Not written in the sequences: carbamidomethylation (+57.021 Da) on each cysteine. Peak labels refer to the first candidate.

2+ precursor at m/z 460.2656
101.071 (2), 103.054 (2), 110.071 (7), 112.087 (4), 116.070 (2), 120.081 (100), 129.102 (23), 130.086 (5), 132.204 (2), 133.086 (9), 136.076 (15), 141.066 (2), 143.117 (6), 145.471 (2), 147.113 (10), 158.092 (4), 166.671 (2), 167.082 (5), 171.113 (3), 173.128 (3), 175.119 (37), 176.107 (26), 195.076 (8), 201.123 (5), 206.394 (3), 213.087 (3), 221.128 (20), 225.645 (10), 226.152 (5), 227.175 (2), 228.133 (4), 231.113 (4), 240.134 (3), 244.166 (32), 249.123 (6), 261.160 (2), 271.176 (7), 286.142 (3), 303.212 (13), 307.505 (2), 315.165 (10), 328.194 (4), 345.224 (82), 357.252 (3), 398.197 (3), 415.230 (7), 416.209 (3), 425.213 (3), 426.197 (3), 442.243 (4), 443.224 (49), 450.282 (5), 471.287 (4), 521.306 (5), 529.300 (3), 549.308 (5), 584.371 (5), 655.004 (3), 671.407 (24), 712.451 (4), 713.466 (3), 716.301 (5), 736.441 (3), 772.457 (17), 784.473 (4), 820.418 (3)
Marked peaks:
147.113  y1 +K
244.166  y2 +P
357.252  y3 +L
471.287  y4 +N
584.371  y5 +L
671.407  y6 +S
772.457  y7 +T
249.123  b2 +FT
129.102  y1-H2O
130.086  y1-NH3
231.113  b2-H2O
221.128  a2
315.165  int. SLN
120.081  immonium F
Assignment: FTSLNLPK (99%)
Molecular formula: C43H70N10O12
Mass error: -0.9 ppm
Explained intensity: 40%
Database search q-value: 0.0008
Protein: Ribosome assembly protein RSM22, mitochondrial (RSM22, P36056)
Location: 19-26
Taxon: Saccharomyces cerevisiae
Precursor neutral mass: 918.517 Da
Residues the ladder does not order: none

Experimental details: The sample under study is from Saccharomyces cerevisiae. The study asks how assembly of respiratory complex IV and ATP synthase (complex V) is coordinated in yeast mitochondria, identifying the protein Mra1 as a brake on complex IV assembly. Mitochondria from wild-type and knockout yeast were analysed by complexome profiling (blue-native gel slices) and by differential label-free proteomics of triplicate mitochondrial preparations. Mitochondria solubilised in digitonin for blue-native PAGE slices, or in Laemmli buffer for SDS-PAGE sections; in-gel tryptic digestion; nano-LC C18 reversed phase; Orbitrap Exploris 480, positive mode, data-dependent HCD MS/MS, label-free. Sample conditions: material: mitochondria. Proteins were subjected to digestion with trypsin. Analysis was carried out on Orbitrap Exploris 480.